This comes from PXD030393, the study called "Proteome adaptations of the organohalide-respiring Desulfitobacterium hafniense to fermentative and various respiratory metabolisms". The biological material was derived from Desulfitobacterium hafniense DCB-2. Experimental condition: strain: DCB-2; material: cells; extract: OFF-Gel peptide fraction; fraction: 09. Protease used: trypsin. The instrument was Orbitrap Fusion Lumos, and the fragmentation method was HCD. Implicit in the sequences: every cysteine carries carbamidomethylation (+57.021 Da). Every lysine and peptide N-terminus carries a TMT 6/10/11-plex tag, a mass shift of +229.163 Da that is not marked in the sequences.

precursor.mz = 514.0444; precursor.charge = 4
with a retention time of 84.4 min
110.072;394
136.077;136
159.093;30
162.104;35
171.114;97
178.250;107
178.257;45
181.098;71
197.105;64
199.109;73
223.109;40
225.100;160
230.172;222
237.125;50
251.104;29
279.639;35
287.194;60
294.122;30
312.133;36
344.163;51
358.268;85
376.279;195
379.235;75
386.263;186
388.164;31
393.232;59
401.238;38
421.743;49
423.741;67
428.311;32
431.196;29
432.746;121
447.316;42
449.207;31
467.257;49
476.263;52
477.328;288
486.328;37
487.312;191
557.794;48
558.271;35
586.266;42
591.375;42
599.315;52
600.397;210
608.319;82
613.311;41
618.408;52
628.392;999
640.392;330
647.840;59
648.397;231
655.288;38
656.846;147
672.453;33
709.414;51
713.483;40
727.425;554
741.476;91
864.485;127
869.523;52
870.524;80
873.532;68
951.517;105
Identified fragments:
  376.279 y1 +K
  477.328 y2 +T
  640.392 y3 +Y
  727.425 y4 +S
  864.485 y5 +H
  432.746 y5++
  951.517 y6 +S
  476.263 y6++
  557.794 y7++ +Y
  608.319 y8++ +T
  656.846 y9++ +P
  287.194 b1 +G
  386.263 b2 +V
  628.392 b4 +EL
  741.476 b5 +I
  709.414 y4-H2O
  423.741 y5-H2O++
  467.257 y6-H2O++
  599.315 y8-H2O++
  647.840 y9-H2O++
  358.268 a2
  487.312 a3
  600.397 a4
  713.483 a5
  171.114 int. PT-CO
  181.098 int. PT-H2O
  197.105 int. SH-CO
  199.109 int. PT
  223.109 int. YS-CO
  225.100 int. SH
  251.104 int. YS
  294.122 int. SHS-H2O
  312.133 int. SHS
  388.164 int. YSH
  449.207 int. PTYS
  586.266 int. PTYSH
  110.072 H immonium
  136.077 Y immonium
  230.172 tag ion
Proposed sequence: GVELIPTYSHSYTK
Match confidence: high
Competing matches: n/a
Calculated monoisotopic mass: 2052.1297 Da
Precursor mass error: +9.1 ppm
Intensity explained: 80%
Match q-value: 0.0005
Organism: Desulfitobacterium hafniense
Precursor neutral mass: 2052.148 Da